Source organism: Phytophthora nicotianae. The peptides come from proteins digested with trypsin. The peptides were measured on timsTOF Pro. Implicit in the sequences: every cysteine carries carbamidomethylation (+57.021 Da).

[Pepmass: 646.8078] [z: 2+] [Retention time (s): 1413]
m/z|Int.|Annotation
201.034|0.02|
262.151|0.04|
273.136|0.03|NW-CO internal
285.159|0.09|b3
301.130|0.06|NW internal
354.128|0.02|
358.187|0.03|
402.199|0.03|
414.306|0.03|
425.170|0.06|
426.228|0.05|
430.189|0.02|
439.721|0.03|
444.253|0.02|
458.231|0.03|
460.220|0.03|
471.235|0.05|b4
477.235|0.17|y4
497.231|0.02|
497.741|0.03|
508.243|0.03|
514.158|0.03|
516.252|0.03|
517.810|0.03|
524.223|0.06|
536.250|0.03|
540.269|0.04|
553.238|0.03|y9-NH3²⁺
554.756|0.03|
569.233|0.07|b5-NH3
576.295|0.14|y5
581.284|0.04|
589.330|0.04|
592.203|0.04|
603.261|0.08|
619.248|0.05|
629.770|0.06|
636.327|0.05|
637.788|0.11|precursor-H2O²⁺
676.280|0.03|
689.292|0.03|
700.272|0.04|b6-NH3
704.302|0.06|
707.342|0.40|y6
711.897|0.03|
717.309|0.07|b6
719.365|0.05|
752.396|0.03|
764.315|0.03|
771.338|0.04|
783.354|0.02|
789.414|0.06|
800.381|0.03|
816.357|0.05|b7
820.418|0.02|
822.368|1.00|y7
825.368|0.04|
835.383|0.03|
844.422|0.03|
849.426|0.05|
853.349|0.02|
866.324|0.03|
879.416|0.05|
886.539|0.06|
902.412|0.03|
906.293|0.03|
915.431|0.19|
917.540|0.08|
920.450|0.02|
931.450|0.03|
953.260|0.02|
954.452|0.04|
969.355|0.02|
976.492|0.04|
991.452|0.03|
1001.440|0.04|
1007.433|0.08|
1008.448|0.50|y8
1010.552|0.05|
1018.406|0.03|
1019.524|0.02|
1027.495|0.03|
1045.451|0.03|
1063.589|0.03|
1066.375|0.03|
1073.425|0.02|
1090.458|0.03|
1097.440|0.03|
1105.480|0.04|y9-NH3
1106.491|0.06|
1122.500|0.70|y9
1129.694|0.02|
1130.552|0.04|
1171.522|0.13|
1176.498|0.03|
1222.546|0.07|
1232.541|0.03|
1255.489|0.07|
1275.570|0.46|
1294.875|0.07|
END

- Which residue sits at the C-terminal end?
  Residue: lysine (K).

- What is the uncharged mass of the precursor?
  Evaluating 2 × (m/z − 1.00728) gives 1291.601 Da.

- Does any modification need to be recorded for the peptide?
  No.

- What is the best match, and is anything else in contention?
  AVNWDMVSQDK - 0.99

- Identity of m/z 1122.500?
  Peak m/z 1122.500 -> y9: the last 9 residues (NWDMVSQDK), charge 1+.

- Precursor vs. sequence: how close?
  The calculated m/z comes out at 646.8006, for an error of +11.1 ppm.

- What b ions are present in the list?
  b3, b4, b6 and b7.